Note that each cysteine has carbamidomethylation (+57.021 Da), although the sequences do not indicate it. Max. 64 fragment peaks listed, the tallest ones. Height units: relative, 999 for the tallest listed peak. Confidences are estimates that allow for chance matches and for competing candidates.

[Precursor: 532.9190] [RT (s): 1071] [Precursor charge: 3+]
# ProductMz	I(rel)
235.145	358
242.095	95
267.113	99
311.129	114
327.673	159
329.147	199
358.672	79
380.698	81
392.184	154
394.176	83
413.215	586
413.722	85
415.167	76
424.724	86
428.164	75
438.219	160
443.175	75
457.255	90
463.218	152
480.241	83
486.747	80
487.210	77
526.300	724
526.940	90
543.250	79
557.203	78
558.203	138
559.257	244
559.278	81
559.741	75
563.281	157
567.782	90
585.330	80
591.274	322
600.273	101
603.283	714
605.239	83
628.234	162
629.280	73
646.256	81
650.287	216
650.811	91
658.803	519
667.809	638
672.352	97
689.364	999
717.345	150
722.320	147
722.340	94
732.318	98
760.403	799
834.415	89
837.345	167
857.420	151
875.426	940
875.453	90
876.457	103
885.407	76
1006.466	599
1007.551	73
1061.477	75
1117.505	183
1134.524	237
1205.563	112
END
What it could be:
* YVEAQMDAYLHEK (firm)
Molecular formula: C71H105N17O23S
Precursor error: +3.9 ppm
Intensity explained: 72%
Bond coverage: 10 of 12
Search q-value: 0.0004
Observed mass: 1595.735 Da
Peaks accounted for:
* 235.145 = a2+
* 329.147 = internal-EAQ
* 380.698 = y6++
* 392.184 = b3+
* 413.215 = y3+
* 438.219 = y7++
* 463.218 = b4+
* 526.300 = y4+
* 559.257 = y9-NH3++
* 563.281 = a5+
* 591.274 = b5+
* 603.283 = y10++
* 658.803 = y11-H2O++
* 667.809 = y11++
* 689.364 = y5+
* 717.345 = y12++
* 722.320 = b6+
* 760.403 = y6+
* 837.345 = b7+
* 857.420 = y7-H2O+
* 875.426 = y7+
* 1006.466 = y8+
* 1117.505 = y9-NH3+
* 1134.524 = y9+
* 1205.563 = y10+

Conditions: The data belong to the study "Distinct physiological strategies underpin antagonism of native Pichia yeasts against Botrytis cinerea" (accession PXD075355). The study's record names Pichia kudriavzevii and Pichia kluyveri. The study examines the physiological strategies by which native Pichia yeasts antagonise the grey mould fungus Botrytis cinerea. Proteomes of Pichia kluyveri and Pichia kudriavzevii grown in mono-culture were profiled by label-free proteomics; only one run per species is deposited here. Tryptic peptides (200 ng) separated on nanoElute C18 column with 20-min gradient; timsTOF Pro 2, DDA-PASEF, m/z 100–1700, label-free; identification with PEAKS. Experimental condition: material: cells from culture; treatment: mono-culture. Proteolytic enzyme: trypsin. The mass spectrometer used for acquisition was timsTOF Pro.